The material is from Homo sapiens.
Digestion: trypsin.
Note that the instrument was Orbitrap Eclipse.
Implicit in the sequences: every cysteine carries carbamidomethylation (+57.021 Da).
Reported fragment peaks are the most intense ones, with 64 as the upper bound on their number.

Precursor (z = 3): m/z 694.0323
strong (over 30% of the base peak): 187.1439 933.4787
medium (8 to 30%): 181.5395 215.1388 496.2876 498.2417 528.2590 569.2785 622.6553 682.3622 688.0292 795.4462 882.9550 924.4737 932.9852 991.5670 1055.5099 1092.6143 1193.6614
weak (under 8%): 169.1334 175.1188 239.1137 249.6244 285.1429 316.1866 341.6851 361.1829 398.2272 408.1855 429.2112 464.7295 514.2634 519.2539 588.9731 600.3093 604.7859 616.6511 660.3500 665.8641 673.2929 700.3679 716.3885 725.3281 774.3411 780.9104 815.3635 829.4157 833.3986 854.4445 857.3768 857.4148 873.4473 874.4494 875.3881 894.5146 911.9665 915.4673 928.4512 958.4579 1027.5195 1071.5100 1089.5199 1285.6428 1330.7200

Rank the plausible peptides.
- TITGFQ(deam)THTTPVLLAHGER, probability 99%

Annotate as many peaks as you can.
175.1188  y1
187.1439  a2
215.1388  b2
239.1137  internal TH
249.6244  y4^2
285.1429  y5^2
316.1866  b3
341.6851  y6^2
361.1829  y3
398.2272  y7^2
496.2876  y9^2
498.2417  y4
569.2785  y5
588.9731  y16^3
622.6553  y17^3
660.3500  y18^3
665.8641  y12^2
682.3622  y6
688.0292  parent-H2O^3
716.3885  y13^2
780.9104  y14^2
795.4462  y7
854.4445  y15^2
874.4494  y16-NH3^2
882.9550  y16^2
894.5146  y8
924.4737  y17-H2O^2
933.4787  y17^2
991.5670  y9
1071.5100  b10-H2O
1089.5199  b10
1092.6143  y10
1193.6614  y11
1285.6428  b12
1330.7200  y12